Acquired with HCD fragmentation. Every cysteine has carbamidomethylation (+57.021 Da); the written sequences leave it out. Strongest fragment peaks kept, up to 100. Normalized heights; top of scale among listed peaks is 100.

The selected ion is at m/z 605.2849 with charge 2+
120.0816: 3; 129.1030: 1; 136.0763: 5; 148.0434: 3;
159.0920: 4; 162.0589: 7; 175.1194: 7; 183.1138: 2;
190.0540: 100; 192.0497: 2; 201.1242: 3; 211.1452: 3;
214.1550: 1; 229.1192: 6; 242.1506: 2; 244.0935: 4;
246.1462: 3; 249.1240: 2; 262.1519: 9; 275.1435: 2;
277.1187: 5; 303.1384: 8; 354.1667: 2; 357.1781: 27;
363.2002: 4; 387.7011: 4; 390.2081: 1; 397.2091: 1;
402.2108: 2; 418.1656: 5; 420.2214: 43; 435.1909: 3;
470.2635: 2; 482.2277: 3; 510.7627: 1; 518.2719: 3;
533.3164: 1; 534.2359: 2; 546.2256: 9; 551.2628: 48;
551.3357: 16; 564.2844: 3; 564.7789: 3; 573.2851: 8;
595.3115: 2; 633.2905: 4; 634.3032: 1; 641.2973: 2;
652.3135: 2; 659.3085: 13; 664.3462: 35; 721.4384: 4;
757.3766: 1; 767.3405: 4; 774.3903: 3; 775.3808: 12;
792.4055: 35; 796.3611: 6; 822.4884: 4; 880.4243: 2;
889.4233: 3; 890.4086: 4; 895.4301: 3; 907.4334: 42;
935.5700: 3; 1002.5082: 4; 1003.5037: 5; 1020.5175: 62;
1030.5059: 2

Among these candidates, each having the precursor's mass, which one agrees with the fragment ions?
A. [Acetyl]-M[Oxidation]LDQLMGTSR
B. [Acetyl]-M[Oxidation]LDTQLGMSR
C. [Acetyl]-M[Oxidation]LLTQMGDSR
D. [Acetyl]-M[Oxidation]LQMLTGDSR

Best fit: A
Matching the b and y ions to the spectrum gives 15 for A, 9 for B, 7 for C and 7 for D.

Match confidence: very high, 99%
Fragment assignments: y1 175.1194, y2 262.1519, y3 363.2002, y4 420.2214, y5 551.2628, y6 664.3462, y7 792.4055, y8 907.4334, y9 1020.5175, y9(2+) 510.7627, b1 190.0540, b2 303.1384, b3 418.1656, b4 546.2256, b5 659.3085, y4-H2O 402.2108, y5-NH3 534.2359, y7-H2O 774.3903, y7-NH3 775.3808, y7-H2O(2+) 387.7011, y8-H2O 889.4233, y8-NH3 890.4086, y9-H2O 1002.5082, b3-CH4SO 354.1667, b4-CH4SO 482.2277, b5-CH4SO 595.3115, b5-H2O 641.2973, a1 162.0589, a2 275.1435, precursor-CH4SO(2+) 573.2851, internal LD-CO 201.1242, internal QL-CO 214.1550, internal LD 229.1192, internal QL 242.1506, internal DQ 244.0935, internal LDQ 357.1781, internal LDQL 470.2635
Probably co-isolated: YGPIADVSIVYDQQSR, charge 3, m/z 604.31; its peaks: y3 390.2081, y4 518.2719, y6 796.3611, y7 895.4301